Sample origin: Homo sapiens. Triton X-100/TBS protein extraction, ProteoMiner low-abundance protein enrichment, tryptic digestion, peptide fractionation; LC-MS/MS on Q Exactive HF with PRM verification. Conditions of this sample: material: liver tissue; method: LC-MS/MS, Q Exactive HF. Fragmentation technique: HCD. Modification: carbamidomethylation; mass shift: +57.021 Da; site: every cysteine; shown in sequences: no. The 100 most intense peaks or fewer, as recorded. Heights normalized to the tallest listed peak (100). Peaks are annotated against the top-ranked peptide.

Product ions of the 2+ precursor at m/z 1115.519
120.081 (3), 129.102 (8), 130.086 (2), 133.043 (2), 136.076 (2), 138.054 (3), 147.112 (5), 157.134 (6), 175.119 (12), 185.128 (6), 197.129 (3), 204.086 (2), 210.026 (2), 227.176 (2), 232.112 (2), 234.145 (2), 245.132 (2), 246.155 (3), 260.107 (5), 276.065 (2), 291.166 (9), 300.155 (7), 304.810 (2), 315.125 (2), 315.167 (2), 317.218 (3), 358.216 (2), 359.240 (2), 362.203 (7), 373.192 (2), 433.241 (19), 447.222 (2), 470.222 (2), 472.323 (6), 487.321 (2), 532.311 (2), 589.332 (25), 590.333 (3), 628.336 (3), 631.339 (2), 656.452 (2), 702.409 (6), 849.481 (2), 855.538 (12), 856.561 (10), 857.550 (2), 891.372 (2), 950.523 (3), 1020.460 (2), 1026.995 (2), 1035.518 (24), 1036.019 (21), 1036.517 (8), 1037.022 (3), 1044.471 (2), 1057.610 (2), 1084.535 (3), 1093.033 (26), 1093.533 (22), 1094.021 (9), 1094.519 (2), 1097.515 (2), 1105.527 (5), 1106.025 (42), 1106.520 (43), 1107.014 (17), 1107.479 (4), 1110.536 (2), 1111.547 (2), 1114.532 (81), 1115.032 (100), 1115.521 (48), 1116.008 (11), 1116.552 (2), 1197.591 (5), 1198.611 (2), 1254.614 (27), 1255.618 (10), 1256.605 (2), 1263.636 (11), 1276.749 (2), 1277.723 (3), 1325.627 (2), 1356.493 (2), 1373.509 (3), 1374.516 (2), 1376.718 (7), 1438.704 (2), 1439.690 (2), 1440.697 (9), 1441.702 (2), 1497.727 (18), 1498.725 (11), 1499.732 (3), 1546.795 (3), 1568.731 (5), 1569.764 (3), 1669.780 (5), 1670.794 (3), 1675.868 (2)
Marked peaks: 147.112 (y1), 234.145 (y2), 291.166 (y3), 362.203 (y4), 433.241 (y5), 532.311 (y6), 589.332 (y7), 702.409 (y8), 849.481 (y9), 950.523 (y10), 1197.591 (y12), 1254.614 (y13), 1440.697 (y14), 1497.727 (y15), 1568.731 (y16), 1669.780 (y17), 185.128 (b2), 300.155 (b3), 129.102 (y1-18), 130.086 (y1-17), 157.134 (a2), 1115.521 (p(2+)), 120.081 (F immonium), 133.043 (C(cam) immonium), 590.333 (y7 iso1), 1255.618 (y13 iso1), 1441.702 (y14 iso1), 1498.725 (y15 iso1), 1499.732 (y15 iso2), 1670.794 (y17 iso1)
Peptide call: ALDCTTAGWGSCTFIGVAAGSK
ID confidence: 0.99
Modifications: only the fixed ones
Elemental formula: C95H148N26O32S2
Monoisotopic mass: 2229.0194 Da
Intensity explained: 31%
Backbone bonds with an ion: 18 of 21
Protein match: All-trans-retinol dehydrogenase [NAD(+)] ADH4 (ADH4, P08319)
Protein's organism: Homo sapiens
Residues the ladder does not order: A1-L2, C4-T5, S11-C12